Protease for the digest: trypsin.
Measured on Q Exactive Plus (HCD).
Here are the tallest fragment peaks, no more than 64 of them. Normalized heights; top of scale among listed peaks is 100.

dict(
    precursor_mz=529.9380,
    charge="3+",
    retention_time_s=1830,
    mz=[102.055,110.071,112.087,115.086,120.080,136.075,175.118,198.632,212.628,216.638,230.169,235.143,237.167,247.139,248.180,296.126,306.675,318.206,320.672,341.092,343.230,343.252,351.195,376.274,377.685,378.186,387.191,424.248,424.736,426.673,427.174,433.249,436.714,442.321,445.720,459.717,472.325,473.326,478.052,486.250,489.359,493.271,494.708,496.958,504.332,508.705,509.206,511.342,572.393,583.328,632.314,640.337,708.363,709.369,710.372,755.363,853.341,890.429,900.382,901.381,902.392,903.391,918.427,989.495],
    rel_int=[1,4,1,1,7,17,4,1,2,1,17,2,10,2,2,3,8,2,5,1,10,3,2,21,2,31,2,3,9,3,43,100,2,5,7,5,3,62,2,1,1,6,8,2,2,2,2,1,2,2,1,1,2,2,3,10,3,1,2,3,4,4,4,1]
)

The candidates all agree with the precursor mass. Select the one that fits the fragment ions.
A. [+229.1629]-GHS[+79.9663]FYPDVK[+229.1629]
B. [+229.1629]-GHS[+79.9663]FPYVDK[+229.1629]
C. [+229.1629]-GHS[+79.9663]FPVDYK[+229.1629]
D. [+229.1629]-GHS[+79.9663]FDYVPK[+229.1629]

It's D: [+229.1629]-GHS[+79.9663]FDYVPK[+229.1629].

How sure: very strong, 99%
Peak annotations:
- 473.326: y2+
- 427.174: b5++
- 378.186: b5-H3PO4++
- 376.274: y1+
- 230.169: intact tag
- 136.075: immonium Y
- 237.167: y2++
- 755.363: b5-H3PO4+
- 120.080: immonium F
- 493.271: b3-H3PO4+
- 320.672: b4-H3PO4++
- 459.717: b6-H3PO4++
- 110.071: immonium H
- 918.427: b6-H3PO4+
- 424.248: b2+
- 853.341: b5+
- 296.126: b3++
- 572.393: y3+
- 247.139: b3-H3PO4++
- 509.206: b6++ isotope
- 212.628: b2++
- 508.705: b6++
- 640.337: b4-H3PO4+